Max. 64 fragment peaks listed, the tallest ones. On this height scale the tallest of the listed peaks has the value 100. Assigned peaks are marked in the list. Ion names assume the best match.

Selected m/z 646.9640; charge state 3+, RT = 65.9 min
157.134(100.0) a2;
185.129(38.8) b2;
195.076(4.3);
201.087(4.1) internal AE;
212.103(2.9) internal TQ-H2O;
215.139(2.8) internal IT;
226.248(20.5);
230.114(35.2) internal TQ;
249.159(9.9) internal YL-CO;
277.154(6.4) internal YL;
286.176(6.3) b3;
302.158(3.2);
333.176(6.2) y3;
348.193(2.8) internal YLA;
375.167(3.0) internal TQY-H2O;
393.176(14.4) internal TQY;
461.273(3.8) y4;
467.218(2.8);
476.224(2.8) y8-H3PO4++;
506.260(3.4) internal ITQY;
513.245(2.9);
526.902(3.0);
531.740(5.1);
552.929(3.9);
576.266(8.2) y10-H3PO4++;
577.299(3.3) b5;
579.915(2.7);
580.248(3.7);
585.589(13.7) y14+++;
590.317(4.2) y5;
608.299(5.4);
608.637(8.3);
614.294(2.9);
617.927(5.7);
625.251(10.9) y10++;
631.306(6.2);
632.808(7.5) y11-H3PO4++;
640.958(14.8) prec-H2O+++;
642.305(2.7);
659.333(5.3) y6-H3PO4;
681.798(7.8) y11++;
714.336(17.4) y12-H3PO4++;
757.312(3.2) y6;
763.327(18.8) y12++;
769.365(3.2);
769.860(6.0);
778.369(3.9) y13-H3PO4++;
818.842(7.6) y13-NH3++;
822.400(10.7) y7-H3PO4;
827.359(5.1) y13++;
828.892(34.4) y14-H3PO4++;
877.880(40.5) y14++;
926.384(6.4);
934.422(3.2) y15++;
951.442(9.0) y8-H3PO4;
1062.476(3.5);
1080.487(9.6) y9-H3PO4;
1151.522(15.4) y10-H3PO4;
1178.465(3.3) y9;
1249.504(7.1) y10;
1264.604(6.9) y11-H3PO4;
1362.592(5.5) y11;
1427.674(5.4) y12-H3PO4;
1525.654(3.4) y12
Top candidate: AITQYLAEEYS(ph)EKGEK (confidence 99%)
Modified residues: phosphorylation on S11
Calculated monoisotopic mass: 1937.8660 Da
Bonds covered: 11 of 15
Measured neutral mass: 1937.870 Da
Residues whose order the peaks leave open: E8-Y10, G14-K16

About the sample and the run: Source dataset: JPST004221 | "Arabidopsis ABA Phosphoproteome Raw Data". Derived from Arabidopsis thaliana. The sample: strain: Col-0; genotype: wild type; material: root; treatment: abscisic acid (ABA); dose: 50 µM; time: 0 min; extract: phosphopeptide enrichment (HAMMOC). Proteolysis: trypsin. Recorded with HCD fragmentation (instrument: Q Exactive).